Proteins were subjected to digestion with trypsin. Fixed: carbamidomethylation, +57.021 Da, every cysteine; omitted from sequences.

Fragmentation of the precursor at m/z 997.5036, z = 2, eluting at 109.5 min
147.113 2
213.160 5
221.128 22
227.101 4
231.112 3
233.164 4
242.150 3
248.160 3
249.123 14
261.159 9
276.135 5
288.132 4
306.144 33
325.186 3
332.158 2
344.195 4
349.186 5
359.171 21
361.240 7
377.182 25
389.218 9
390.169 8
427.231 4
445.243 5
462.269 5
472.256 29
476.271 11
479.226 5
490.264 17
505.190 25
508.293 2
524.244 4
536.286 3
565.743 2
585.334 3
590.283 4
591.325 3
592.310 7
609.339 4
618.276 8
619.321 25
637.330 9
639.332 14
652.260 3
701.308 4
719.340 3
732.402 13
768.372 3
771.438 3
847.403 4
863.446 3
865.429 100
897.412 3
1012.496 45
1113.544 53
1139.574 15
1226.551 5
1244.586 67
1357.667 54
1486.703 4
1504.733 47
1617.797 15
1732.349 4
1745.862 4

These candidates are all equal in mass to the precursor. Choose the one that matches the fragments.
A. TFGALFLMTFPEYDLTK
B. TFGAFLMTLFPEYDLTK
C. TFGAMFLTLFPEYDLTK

A, sequence TFGALFLMTFPEYDLTK. Matched b and y ion counts: 18 for A, 16 for B and 13 for C.

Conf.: confident, 99%
Assignments:
y1: 147.113
a2: 221.128
internal-PE: 227.101
b2-H2O: 231.112
internal-LF-CO: 233.164
internal-GAL: 242.150
y2: 248.160
b2: 249.123
internal-LF: 261.159
internal-FGA: 276.135
b3-H2O: 288.132
b3: 306.144
a4: 349.186
b4-H2O: 359.171
y3: 361.240
b4: 377.182
internal-FGAL: 389.218
a5: 462.269
b5-H2O: 472.256
y4: 476.271
b5: 490.264
internal-PEYD: 505.190
a6: 609.339
internal-PEYDL: 618.276
b6-H2O: 619.321
b6: 637.330
y5: 639.332
b7-H2O: 732.402
y6: 768.372
b8-H2O: 863.446
y7: 865.429
y8: 1012.496
y9: 1113.544
y10: 1244.586
y11: 1357.667
y12: 1504.733
y15: 1745.862